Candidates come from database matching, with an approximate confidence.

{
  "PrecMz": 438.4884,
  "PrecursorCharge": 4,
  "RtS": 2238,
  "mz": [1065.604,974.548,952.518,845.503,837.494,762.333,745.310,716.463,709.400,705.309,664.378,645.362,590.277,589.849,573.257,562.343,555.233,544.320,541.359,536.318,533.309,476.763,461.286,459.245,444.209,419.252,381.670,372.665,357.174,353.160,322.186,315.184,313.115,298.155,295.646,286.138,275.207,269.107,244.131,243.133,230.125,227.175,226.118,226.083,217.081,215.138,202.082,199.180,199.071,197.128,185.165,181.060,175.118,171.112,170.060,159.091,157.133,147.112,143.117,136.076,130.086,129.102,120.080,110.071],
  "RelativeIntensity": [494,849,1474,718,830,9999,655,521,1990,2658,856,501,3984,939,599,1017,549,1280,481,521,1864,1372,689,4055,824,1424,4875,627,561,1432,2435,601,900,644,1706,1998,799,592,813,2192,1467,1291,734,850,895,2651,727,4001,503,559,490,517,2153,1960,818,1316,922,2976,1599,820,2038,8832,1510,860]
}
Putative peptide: IENSELLDKFTWKK [confident]
Precursor error: -3.2 ppm; Share of listed intensity explained: 36%; Bonds covered: 11 of 13; Organism: Homo sapiens; Residues whose order the peaks leave open: I1-E2, F10-T11
Assigned peaks: {"immonium F": 120.080, "y1-H2O": 129.102, "y1-NH3": 130.086, "y1": 147.112, "immonium W": 159.091, "a2": 215.138, "b2": 243.133, "y2": 275.207, "b3": 357.174, "y6++": 419.252, "b4": 444.209, "y3": 461.286, "y7++": 476.763, "y8++": 533.309, "y4-H2O": 544.320, "b5-H2O": 555.233, "y9++": 589.849, "y10-H2O++": 645.362, "y5": 709.400, "y6": 837.494, "y7": 952.518, "y8": 1065.604}

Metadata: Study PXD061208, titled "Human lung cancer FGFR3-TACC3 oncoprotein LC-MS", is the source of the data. The sample comes from Homo sapiens. Sample details: strain: A549; material: cell lysate immunoprecipitate; genotype: FGFR3 overexpression; extract: anti-FLAG immunoprecipitation. The proteins had been digested by trypsin. The spectra come from Orbitrap Exploris 480, and fragmentation was by HCD.